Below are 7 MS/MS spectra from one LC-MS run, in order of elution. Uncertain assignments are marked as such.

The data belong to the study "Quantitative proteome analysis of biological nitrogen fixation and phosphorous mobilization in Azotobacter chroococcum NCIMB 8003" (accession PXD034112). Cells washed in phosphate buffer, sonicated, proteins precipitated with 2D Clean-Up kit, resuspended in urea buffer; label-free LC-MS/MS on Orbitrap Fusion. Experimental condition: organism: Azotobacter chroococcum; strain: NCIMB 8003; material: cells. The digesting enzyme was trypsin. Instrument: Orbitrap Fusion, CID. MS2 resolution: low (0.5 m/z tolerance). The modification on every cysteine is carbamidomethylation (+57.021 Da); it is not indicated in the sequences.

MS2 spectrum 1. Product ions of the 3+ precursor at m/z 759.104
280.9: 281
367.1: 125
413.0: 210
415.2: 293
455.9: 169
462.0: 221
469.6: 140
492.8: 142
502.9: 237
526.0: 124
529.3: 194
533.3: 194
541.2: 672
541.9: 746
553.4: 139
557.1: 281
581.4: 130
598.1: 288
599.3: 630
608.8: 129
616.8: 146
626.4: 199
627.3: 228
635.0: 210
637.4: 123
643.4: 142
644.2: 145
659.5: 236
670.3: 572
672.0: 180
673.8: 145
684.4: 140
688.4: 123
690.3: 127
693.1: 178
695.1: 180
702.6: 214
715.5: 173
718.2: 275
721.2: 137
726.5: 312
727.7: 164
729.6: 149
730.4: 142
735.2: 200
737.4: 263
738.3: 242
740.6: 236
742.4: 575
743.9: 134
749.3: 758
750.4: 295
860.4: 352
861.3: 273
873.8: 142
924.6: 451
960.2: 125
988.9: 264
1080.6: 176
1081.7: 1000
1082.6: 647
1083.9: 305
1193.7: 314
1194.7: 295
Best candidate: VAQGAKPGEGGQLPGGKVNGLIAR at M+1 (confidence 0.99)
Theoretical neutral mass: 2273.2604 Da
Peak annotations: 529.3 [y5+]; 643.4 [y6+]; 742.4 [y7+]; 1081.7 [y11+]; 598.1 [y12++]; 690.3 [y14++]; 541.9 [y17+++]; 860.4 [y18++]; 924.6 [y19++]; 960.2 [y20++]; 988.9 [y21++]; 1080.6 [b12+]; 541.2 [b12++]; 1193.7 [b13+]; 873.8 [b19++]; 626.4 [y6-NH3+]; 1082.6 [y11+ M+1]

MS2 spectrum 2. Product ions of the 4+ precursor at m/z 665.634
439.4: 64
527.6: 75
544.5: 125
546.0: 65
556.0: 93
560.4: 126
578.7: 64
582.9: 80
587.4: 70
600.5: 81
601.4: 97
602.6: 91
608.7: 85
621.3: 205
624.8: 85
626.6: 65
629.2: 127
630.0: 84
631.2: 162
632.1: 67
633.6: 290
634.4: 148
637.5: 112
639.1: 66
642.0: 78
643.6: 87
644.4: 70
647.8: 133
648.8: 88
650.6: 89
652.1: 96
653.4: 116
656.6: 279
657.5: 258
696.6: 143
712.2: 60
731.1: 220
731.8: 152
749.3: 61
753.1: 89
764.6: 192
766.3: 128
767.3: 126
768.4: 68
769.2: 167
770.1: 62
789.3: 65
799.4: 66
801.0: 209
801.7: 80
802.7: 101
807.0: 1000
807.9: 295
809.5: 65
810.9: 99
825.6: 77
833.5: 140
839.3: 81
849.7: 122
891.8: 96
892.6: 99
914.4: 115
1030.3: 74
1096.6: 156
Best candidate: none found

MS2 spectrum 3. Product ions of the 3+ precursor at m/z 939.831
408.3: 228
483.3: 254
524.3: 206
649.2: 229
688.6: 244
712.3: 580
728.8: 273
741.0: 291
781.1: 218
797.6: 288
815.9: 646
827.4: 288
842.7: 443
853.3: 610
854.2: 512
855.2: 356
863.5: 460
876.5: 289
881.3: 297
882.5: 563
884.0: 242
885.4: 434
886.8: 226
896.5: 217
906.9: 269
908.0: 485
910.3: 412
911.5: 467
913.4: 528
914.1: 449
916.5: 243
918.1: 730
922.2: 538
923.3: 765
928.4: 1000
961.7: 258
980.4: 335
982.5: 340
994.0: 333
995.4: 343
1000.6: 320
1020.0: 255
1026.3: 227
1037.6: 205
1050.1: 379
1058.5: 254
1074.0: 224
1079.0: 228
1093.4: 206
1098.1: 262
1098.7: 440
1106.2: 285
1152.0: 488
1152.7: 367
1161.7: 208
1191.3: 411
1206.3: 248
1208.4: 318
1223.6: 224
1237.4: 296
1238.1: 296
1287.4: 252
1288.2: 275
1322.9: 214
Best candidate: GRTLQEVEAAPGDVAVLQYTGGTTGTPK at M+1 (confidence 0.90)
Theoretical neutral mass: 2815.4352 Da
Peak annotations: 982.5 [y10+]; 1223.6 [y12+]; 1322.9 [y13+]; 881.3 [y18++]; 913.4 [b8+]; 1152.7 [b11+]; 712.3 [b14++]; 797.6 [b16++]; 918.1 [b18++]; 1050.1 [b20++]; 1079.0 [b21++]; 1208.4 [b24++]; 1287.4 [b26++]; 896.5 [b8-NH3+]; 1037.6 [b10-H2O+]; 1098.1 [b22-H2O++]

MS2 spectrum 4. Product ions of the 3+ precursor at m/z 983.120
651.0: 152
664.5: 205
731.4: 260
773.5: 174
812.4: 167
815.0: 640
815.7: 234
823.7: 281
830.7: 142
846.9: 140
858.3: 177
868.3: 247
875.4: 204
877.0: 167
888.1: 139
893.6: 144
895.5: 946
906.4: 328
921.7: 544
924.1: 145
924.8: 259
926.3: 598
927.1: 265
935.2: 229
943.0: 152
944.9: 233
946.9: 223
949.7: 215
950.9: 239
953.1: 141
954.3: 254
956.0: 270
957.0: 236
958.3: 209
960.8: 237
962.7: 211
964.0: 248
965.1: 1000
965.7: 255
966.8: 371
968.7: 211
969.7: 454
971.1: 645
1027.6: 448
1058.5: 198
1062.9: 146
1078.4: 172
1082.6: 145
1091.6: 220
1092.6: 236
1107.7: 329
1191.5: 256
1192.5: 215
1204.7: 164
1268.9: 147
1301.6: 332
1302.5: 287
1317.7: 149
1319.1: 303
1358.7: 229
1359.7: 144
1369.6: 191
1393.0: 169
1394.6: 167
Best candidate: unassigned

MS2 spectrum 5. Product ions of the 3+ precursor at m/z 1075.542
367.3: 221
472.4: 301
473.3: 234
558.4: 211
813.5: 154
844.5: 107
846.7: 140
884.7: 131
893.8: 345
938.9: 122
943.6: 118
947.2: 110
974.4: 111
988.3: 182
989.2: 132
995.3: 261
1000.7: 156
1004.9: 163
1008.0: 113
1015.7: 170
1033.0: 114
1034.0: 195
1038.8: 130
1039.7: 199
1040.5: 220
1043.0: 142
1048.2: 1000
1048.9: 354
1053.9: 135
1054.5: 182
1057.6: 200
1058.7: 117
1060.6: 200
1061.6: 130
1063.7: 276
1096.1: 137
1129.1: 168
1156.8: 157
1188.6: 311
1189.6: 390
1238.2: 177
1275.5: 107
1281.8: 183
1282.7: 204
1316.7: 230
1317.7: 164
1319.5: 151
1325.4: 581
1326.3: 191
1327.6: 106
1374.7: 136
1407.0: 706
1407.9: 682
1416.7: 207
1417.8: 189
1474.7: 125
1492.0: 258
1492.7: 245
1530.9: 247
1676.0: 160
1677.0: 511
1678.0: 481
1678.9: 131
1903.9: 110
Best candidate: QLGIYSSVGQLYEPVDKDQVM(+15.99)FYREDK at M+1 (confidence 0.98)
Theoretical neutral mass: 3222.5543 Da
Peak annotations: 1474.7 [y11+]; 893.8 [y14++]; 1039.7 [y16++]; 1096.1 [y17++]; 1188.6 [y19++]; 1238.2 [y20++]; 1281.8 [y21++]; 1325.4 [y22++]; 1407.0 [y23++]; 1492.0 [y25++]; 988.3 [b18-H2O++ or b25+++]

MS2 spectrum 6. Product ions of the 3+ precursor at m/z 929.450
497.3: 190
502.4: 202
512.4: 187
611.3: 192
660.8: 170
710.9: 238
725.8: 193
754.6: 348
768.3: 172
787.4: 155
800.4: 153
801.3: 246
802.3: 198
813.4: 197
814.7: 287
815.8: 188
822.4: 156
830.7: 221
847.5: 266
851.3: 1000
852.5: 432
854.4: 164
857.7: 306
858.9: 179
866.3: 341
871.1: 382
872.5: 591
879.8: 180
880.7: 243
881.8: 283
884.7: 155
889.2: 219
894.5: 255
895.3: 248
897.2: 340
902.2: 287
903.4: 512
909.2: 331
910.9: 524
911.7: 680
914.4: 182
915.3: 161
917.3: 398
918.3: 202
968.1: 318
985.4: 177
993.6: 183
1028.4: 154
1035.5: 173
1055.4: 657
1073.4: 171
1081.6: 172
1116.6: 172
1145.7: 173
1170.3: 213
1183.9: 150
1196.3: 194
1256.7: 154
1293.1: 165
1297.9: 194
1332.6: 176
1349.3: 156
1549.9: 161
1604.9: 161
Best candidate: LLRDNGVNAVEVADYTGFPEM(+15.99)MDGR at M+1 (confidence 0.40) / LLRDNGVNAVEVADYTGFPEMM(+15.99)DGR at M+1 (confidence 0.35) / none of these (confidence 0.25)
Peak annotations (top candidate): 851.3 [y7+]; 1055.4 [y9+]; 917.3 [y16++]; 768.3 [b7+]; 866.3 [b16++]; 894.5 [b17++]; 968.1 [b18++]; 1035.5 [b10-NH3+]; 1145.7 [b21-H2O++]; 852.5 [y7+ M+1]

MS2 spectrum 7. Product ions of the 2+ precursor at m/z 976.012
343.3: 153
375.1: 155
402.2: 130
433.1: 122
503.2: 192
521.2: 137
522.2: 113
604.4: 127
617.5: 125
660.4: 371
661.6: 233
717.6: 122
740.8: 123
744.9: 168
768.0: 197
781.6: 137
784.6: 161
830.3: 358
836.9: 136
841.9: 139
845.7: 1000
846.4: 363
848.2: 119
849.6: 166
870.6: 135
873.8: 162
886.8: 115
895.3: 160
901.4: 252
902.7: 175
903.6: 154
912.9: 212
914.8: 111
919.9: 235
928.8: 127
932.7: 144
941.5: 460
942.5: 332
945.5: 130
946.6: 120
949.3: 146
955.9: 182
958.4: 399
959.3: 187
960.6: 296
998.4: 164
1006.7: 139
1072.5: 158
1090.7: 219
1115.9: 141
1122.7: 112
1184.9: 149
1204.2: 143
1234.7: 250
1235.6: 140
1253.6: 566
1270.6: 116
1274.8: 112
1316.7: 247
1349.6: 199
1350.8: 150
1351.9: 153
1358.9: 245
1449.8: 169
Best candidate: NM(+15.99)IQVDLN(+0.98)GTTLQYPVK (confidence 0.98)
Theoretical neutral mass: 1949.9768 Da
Peak annotations: 343.3 [y3+]; 949.3 [y8+]; 1006.7 [y9+]; 1234.7 [y11+]; 1349.6 [y12+]; 845.7 [y15++]; 375.1 [b3+]; 503.2 [b4+]; 830.3 [b7+]; 945.5 [b8+]; 1235.6 [y11+ M+1]; 1350.8 [y12+ M+1]